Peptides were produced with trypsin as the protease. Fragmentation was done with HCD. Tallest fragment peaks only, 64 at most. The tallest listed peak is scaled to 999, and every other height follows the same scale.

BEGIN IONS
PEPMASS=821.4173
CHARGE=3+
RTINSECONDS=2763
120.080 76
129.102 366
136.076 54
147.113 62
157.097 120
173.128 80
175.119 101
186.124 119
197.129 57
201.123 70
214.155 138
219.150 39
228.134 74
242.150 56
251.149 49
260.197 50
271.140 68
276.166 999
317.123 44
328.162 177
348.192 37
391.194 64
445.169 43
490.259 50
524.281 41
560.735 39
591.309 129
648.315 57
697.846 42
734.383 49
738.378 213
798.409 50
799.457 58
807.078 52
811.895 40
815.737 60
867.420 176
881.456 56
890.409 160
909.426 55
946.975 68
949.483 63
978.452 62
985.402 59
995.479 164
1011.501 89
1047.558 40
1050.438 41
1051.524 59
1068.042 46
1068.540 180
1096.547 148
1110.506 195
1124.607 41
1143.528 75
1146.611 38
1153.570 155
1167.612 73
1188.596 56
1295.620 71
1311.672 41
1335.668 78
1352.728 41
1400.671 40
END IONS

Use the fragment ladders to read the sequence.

The precursor m/z of 821.4173 at charge 3+ translates to a neutral mass of 2461.230 Da.

y fragments, read from the C-terminus, starting with one water and one proton (19.018):
y1 175.119: +156.101 = R
y2 276.166: +101.047 = T
y3 391.194: +115.028 = D
y4 490.259: +99.065 = V
y5 591.309: +101.050 = T
y6 738.378: +147.069 = F
y7 867.420: +129.042 = E
y8 995.479: +128.059 = Q
y9 1110.506: +115.027 = D
y11 1295.620: +185.114 = maybe G + K; order not shown
MH+ exceeds the last y ion by 1166.62, corresponding to a stretch that the mass alone does not identify

The b series is read from the N-terminus and starts from a proton (1.007):
b ion 157.097: +156.090 = maybe R, or G + V; order not shown
b ion 271.140: +114.043 = N
b ion 328.162: +57.022 = G
b ion 1068.540: +740.378 = a stretch that the mass alone does not identify
b ion 1167.612: +99.072 = V
b ion 1352.728: +185.116 = maybe G + K; order not shown

Together the steps give (156.090 Da)NG(740.378 Da)V(185.116 Da)DQEFTVDTR, with each open stretch written as its mass.

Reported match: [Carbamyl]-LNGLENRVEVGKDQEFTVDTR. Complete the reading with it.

Gap 156.090 -> [Carbamyl]-L (156.090)
Gap 740.378 -> LENRVE (740.382)
Gap 185.116 -> GK (185.116)
The peptide's calculated mass is 2461.220 Da.

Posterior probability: 99%
Fragment annotation: 276.166 (y2), 129.102 (a1), 738.378 (y6), 1110.506 (y9), 1068.540 (b9), 328.162 (b3), 867.420 (y7), 995.479 (y8), 1153.570 (y20^2), 1096.547 (y19^2), 591.309 (y5), 157.097 (b1), 186.124 (int. GK), 175.119 (y1), 1011.501 (y17^2), 173.128 (int. TV-28), 120.080 (F immonium), 1167.612 (b10), 1295.620 (y11), 201.123 (int. TV), 271.140 (b2), 946.975 (y16^2), 391.194 (y3), 978.452 (y8-17), 815.737 (prec-17^3), 1051.524 (b9-17), 648.315 (y11^2), 798.409 (b14^2), 490.259 (y4), 734.383 (b13^2), 1068.042 (y18^2), 697.846 (y12^2), 1352.728 (b12), 348.192 (int. FTV)